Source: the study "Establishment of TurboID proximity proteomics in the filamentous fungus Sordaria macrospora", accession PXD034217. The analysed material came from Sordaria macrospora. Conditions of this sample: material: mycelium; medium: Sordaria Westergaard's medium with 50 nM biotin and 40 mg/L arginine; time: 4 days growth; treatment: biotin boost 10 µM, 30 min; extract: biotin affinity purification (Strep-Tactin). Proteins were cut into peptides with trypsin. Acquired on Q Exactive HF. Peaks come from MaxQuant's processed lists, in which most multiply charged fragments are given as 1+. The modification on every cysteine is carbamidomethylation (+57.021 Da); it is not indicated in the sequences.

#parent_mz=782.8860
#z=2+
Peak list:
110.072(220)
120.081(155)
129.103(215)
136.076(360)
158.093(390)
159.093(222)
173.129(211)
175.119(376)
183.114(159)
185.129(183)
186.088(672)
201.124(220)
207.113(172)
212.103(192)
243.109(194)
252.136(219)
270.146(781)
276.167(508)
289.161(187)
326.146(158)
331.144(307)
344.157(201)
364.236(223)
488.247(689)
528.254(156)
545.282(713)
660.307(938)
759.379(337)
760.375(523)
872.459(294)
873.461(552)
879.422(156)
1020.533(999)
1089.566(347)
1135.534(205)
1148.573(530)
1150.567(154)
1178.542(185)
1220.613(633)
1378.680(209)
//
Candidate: MAQVQQYLDPDTR (0.90)
Mods: none | Molecular formula: C66H105N19O23S | Mass error: +14.2 ppm | Bond coverage: 6 of 12 | Protein match: BAR domain-containing protein (SMACR_03144, A0A8S9A0L1) | Position in protein: 221-233 | Taxon: Sordaria macrospora | Measured neutral mass: 1563.757 Da | Order not fixed by the main ion series: M1-Q3, Y7-D9, P10-D11
Matched peaks: 488.247 y4, 276.167 y2, 158.093 y1-NH3, 175.119 y1, 136.076 imm Y, 331.144 b3, 1135.534 y9, 879.422 y7